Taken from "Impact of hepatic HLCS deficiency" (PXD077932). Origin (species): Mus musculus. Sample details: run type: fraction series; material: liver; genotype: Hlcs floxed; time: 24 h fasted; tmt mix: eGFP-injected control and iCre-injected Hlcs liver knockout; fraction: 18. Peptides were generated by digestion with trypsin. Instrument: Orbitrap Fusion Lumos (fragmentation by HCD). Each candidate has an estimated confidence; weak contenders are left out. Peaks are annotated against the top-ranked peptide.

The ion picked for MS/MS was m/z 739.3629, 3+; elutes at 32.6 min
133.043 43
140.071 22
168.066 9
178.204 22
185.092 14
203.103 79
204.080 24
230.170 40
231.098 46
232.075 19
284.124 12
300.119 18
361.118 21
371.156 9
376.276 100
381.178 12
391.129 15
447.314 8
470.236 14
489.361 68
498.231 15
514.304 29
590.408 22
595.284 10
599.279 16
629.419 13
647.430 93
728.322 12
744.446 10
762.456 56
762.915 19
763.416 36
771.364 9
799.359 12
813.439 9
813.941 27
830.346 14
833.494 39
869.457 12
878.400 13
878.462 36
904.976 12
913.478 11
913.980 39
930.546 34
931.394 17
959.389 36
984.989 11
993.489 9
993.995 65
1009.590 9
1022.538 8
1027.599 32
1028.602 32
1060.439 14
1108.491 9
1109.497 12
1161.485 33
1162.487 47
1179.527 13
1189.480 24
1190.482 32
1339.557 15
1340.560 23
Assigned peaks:
m/z 133.043: imm C(cam)
m/z 203.103: a2
m/z 204.080: internal C[+57.0215]A-CO
m/z 230.170: whole tag
m/z 231.098: b2
m/z 232.075: internal C[+57.0215]A
m/z 284.124: internal PAD
m/z 361.118: internal EC[+57.0215]A
m/z 376.276: y1
m/z 381.178: internal PPAD
m/z 391.129: b3
m/z 470.236: internal TPRD
m/z 489.361: y2
m/z 498.231: internal PRDE
m/z 514.304: y8++
m/z 590.408: y3
m/z 595.284: internal PRDEP
m/z 629.419: y4-H2O
m/z 647.430: y4
m/z 744.446: y5-H2O
m/z 762.456: y5
m/z 762.915: y12++
m/z 813.439: y13++
m/z 833.494: y6
m/z 913.478: y15++
m/z 930.546: y7
m/z 984.989: y16-NH3++
m/z 993.489: y16++
m/z 1009.590: y8-H2O
m/z 1027.599: y8
m/z 1028.602: y8 M+1
m/z 1060.439: b9
m/z 1161.485: a10
m/z 1189.480: b10
m/z 1190.482: b10 M+1
Peptide matches:
1. TEC[+57.0215]AETPRDEPPADGTLK[+229.1629] - 0.99
Modified residues: carbamidomethylation on C3 and a TMT 6/10/11-plex tag on K18
Elemental formula: C89[13C]4H151N24[15N]O35S
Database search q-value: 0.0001
From protein: Serine/threonine-protein phosphatase 5 (Ppp5c, Q60676)
Protein positions: 9-26
Protein's organism: Mus musculus
Precursor neutral mass: 2215.067 Da
Order not shown by the fragments: T1-E2, A4-E5, P7-D9